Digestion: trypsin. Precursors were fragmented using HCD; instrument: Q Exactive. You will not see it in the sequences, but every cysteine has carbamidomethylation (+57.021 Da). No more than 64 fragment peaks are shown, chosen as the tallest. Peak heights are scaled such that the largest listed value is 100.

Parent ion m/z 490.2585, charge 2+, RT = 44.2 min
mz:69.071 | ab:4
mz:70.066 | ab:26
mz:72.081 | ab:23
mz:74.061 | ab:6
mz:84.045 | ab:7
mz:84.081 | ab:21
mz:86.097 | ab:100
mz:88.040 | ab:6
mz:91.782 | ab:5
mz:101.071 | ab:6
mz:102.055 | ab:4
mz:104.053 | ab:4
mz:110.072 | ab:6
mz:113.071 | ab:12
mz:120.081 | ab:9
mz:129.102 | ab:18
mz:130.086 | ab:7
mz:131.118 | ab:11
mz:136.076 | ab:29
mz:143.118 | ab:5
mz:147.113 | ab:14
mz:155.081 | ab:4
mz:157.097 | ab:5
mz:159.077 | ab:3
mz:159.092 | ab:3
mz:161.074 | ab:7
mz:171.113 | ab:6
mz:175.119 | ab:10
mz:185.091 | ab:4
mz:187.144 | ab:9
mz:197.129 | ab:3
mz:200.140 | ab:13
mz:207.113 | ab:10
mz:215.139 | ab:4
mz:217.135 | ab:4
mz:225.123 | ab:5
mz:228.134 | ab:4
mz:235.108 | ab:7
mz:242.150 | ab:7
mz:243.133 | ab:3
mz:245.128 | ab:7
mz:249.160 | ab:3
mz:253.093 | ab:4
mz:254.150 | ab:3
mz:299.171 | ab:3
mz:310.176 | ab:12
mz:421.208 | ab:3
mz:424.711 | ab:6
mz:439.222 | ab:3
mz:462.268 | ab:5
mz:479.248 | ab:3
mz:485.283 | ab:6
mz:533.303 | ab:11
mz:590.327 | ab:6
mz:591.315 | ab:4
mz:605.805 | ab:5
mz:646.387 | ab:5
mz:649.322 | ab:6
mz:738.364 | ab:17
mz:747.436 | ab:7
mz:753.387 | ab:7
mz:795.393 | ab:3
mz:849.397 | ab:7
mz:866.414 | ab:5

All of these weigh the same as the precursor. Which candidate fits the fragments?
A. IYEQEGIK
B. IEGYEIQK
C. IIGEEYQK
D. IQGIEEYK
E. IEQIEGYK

The answer is D. Matched b and y ions by option: 2 for A, 3 for B, 2 for C, 6 for D and 4 for E.

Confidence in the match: high
Identified fragments: 147.113 -> y1, 310.176 -> y2, 439.222 -> y3, 738.364 -> y6, 242.150 -> b2, 299.171 -> b3, 129.102 -> y1-H2O, 130.086 -> y1-NH3, 421.208 -> y3-H2O, 849.397 -> y7-NH3, 424.711 -> y7-H2O²⁺, 225.123 -> b2-NH3, 84.045 -> imm. E-H2O, 84.081 -> imm. K-NH3, 86.097 -> imm. L/I, 101.071 -> imm. Q, 102.055 -> imm. E, 136.076 -> imm. Y